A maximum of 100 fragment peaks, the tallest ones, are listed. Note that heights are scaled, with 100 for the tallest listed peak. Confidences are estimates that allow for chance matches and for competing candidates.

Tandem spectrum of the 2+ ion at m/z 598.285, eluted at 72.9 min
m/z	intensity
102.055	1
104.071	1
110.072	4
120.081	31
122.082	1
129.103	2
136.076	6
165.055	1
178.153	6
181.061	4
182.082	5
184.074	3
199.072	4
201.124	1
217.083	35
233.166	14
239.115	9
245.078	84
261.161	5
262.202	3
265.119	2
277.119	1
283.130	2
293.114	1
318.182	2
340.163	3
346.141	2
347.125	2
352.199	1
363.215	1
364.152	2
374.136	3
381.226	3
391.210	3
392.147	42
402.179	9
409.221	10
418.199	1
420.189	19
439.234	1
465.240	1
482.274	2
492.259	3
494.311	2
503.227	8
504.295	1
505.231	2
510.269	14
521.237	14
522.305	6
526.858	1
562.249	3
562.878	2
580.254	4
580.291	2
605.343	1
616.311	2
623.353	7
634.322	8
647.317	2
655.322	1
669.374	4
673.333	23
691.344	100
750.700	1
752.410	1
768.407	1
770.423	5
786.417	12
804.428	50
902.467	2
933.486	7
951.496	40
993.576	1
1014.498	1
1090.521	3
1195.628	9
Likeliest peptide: DEFLGLTHTY
Probability correct: 99%
Could also be: none found
Calculated monoisotopic mass: 1194.5557 Da
Share of listed intensity explained: 83%
Backbone bonds with an ion: 8 of 9
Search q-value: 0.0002
Protein: Transmembrane 9 superfamily member 1 (TM9SF1, O15321)
Protein positions: 195-204
Precursor neutral mass: 1194.555 Da
Order not shown by the fragments: D1-E2
Peak annotations:
imm(E)	102.055
imm(H)	110.072
imm(F)	120.081
imm(Y)	136.076
y1	182.082
a2	217.083
int(FL-CO)	233.166
int(TH)	239.115
b2	245.078
int(FL)	261.161
y2-H2O	265.119
int(EF)	277.119
y2	283.130
int(FLG)	318.182
int(THT)	340.163
int(LTH)	352.199
a3	364.152
b3-H2O	374.136
b3	392.147
y3-H2O	402.179
int(GLTH)	409.221
y3	420.189
y4-H2O	503.227
b4	505.231
y4	521.237
b5	562.249
y5-H2O	616.311
y5	634.322
y6-H2O	673.333
y6	691.344
y7-H2O	786.417
y7	804.428
y8-H2O	933.486
y8	951.496
b9	1014.498

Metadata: Sample from Homo sapiens. Sample conditions: strain: HCT116; material: colon cancer cells. Digestion: none; peptides measured without protease treatment. Source instrument: Orbitrap Fusion Lumos.